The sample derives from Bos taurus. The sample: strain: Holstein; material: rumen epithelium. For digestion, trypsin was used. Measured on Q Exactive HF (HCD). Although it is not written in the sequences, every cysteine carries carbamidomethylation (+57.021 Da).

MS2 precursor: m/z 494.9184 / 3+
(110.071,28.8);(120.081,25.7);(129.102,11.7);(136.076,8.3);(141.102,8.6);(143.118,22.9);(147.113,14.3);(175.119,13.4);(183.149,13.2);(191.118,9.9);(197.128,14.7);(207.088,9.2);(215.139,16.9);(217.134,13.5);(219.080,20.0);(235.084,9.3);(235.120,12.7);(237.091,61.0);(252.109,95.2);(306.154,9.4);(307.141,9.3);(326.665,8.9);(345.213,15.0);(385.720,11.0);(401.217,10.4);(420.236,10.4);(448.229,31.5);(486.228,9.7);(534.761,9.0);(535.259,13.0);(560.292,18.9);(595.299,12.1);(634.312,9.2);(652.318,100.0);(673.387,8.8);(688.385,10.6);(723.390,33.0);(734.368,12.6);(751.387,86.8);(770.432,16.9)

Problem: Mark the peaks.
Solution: 110.071 H immonium; 120.081 F immonium; 129.102 y1-H2O; 143.118 a2; 147.113 y1; 307.141 y2; 486.228 y8²⁺; 534.761 y9²⁺; 535.259 y4; 634.312 y5

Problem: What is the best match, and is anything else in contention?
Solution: {"GLPFPHEAVEVCK": "99%"}